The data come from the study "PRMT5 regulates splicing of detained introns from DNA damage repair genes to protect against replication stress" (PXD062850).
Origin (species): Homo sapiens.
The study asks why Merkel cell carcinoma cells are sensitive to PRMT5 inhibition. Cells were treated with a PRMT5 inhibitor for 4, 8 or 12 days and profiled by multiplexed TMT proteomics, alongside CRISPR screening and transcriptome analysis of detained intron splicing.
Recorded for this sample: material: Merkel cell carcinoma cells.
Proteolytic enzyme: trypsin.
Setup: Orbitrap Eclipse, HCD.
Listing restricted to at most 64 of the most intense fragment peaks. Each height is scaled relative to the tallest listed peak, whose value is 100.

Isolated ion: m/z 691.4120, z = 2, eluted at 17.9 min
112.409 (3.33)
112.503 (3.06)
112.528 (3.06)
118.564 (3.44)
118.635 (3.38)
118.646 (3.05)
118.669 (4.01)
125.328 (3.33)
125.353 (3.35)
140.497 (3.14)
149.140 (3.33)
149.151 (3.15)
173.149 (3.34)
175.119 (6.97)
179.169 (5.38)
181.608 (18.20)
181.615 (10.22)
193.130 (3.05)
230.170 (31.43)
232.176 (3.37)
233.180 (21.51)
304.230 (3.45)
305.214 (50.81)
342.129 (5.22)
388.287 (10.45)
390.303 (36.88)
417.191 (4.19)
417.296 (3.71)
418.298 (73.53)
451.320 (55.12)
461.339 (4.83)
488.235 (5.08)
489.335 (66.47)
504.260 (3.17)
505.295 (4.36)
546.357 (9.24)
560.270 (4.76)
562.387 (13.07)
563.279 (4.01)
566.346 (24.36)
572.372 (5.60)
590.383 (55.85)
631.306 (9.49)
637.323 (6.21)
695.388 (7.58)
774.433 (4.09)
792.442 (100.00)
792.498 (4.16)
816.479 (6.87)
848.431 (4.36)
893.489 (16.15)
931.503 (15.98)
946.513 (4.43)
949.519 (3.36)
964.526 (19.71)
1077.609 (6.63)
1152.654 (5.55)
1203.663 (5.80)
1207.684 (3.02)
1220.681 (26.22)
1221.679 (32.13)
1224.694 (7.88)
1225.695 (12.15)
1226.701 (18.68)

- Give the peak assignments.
  y1 +K[+304.2071]: 451.320
y2 +D: 566.346
y3 +E: 695.388
y4 +P: 792.442
y5 +T: 893.489
y6 +A: 964.526
b1 +[+304.2071]-L: 418.298
b2 +A: 489.335
b3 +T: 590.383
b5 +PE: 816.479
b6 +D: 931.503
y4-H2O: 774.433
y6-H2O: 946.513
b3-H2O: 572.372
a1: 390.303
a2: 461.339
a3: 562.387
int. PED: 342.129
intact tag: 305.214

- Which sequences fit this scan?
  1) [+304.2071]-LATPEDK[+304.2071]	secure

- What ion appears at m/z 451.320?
  m/z 451.320 is assigned as y1, that is, the last residue (K), charge 1+.